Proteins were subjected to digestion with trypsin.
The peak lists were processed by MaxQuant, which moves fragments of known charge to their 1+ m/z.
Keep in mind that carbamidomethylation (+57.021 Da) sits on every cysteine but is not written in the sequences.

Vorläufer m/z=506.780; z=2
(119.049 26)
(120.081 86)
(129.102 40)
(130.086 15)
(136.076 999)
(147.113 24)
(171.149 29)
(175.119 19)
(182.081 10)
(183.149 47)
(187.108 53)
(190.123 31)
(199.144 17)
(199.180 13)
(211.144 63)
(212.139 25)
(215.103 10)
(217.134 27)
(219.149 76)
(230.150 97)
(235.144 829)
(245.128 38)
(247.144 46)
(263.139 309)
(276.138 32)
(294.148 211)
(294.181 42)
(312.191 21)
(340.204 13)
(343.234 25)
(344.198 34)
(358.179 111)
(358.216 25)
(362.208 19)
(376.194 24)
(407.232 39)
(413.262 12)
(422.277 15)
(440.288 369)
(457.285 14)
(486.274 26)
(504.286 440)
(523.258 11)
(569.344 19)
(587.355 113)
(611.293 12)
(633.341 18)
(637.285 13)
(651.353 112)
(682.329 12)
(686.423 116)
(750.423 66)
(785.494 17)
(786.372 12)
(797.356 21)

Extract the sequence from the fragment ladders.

The precursor appears at m/z 506.780 with charge 2+; its neutral mass is 1011.545 Da.

y series | from C-terminus | start H2O + H+ (19.018):
y1 147.113: +128.095 = K
y2 294.148: +147.035 = M(+15.99)
y3 407.232: +113.084 = L/I
y4 504.286: +97.054 = P
y5 651.353: +147.067 = F
y6 750.423: +99.070 = V
Between the last y ion and the whole peptide (MH+): 262.13 = a gap, perhaps V + Y

b series (read from the N-terminus; start 1.007, a proton):
b2 263.139: +262.132 = a gap, perhaps V + Y
b3 362.208: +99.069 = V

Putting the steps together: [gap 262.132]VFPLM(+15.99)K. This is not a full sequence. Any L could be I.

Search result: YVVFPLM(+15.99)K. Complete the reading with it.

- YV: calculated 262.132, observed 262.132
The peptide's calculated mass is 1011.546 Da.

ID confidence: confident, 99%
Peak identities:
m/z 120.081: Imm-F
m/z 129.102: y1-H2O
m/z 130.086: y1-NH3
m/z 136.076: Imm-Y
m/z 147.113: y1
m/z 171.149: int. VV-CO
m/z 183.149: int. PL-CO
m/z 199.144: int. VV
m/z 211.144: int. PL
m/z 219.149: int. VF-CO
m/z 230.150: y2-CH4SO
m/z 235.144: a2
m/z 245.128: b2-H2O
m/z 247.144: int. VF
m/z 263.139: b2
m/z 276.138: y2-H2O
m/z 294.148: y2
m/z 343.234: y3-CH4SO
m/z 344.198: b3-H2O
m/z 358.179: int. PLM(+15.99)
m/z 362.208: b3
m/z 407.232: y3
m/z 440.288: y4-CH4SO
m/z 486.274: y4-H2O
m/z 504.286: y4
m/z 587.355: y5-CH4SO
m/z 651.353: y5
m/z 686.423: y6-CH4SO
m/z 750.423: y6
m/z 785.494: y7-CH4SO